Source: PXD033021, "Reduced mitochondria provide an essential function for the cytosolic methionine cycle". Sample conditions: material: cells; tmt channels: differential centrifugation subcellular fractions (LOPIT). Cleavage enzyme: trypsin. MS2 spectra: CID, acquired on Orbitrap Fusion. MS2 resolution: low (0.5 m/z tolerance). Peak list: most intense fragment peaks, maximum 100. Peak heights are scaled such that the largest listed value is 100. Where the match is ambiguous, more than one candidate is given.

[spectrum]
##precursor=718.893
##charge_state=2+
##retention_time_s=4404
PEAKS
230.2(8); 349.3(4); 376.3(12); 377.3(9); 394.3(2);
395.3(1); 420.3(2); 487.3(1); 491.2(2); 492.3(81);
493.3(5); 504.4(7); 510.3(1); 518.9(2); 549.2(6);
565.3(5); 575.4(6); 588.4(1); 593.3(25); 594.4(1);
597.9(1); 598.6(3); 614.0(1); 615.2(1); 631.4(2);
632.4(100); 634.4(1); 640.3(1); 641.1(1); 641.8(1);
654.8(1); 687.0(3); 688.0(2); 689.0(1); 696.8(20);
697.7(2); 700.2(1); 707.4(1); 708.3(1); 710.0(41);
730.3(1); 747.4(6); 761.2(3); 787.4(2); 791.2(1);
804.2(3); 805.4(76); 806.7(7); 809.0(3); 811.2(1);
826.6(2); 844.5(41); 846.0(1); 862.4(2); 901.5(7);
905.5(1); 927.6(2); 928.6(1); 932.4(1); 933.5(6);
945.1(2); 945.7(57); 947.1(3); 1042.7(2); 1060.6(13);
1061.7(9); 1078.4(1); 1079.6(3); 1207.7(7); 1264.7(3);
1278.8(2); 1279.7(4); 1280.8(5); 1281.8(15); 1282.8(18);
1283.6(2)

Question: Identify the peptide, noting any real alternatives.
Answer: {"(+229.16)-FDTPDGAQK(+229.16)": "very strong"}

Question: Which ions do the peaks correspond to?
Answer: 349.3: a1, 376.3: y1, 377.3: b1, 492.3: b2, 493.3: b2 isotope, 504.4: y2, 565.3: a3, 593.3: b3, 594.4: b3 isotope, 632.4: y4, 710.0: prec-H2O²⁺, 747.4: y5, 787.4: b5-H2O, 805.4: b5, 844.5: y6, 927.6: y7-H2O, 933.5: b7, 945.7: y7, 1042.7: y8-H2O, 1060.6: y8, 1061.7: y8 isotope

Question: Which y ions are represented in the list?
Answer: y1, y2, y4, y5, y6, y7 and y8.

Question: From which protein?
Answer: Lupus La protein (PAPYR_6910, A0ABQ8UE43), residues 254 to 262.